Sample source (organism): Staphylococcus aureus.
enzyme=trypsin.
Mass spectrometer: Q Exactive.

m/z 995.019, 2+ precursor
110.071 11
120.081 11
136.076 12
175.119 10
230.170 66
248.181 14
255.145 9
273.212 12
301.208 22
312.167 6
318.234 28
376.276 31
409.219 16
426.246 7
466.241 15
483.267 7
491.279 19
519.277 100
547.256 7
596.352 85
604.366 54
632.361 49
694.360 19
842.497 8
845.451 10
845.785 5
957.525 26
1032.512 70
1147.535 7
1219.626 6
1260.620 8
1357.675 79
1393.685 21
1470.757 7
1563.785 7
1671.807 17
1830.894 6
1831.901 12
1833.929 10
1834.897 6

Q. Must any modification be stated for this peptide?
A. Yes, the peptide carries a TMT 6/10/11-plex tag on the N-terminus and dioxidation on W2.

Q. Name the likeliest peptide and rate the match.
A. (tmt)-AW(diox)IPIDGTYDLGPGPR 90%

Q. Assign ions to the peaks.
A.
175.119	y1
426.246	y4
483.267	y5
596.352	y6
1032.512	y10
1147.535	y11
1260.620	y12
1357.675	y13
1470.757	y14
301.208	b1
519.277	b2
632.361	b3
842.497	b5
957.525	b6
1393.685	b10
1563.785	b12
255.145	y2-NH3
312.167	y3-NH3
409.219	y4-NH3
466.241	y5-NH3
1671.807	y15-NH3
273.212	a1
491.279	a2
604.366	a3
136.076	Imm-Y
230.170	whole tag

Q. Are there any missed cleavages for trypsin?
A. None present.

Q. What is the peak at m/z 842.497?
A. The ion at m/z 842.497 is b5, corresponding to the first 5 residues (AWIPI), charge 1+.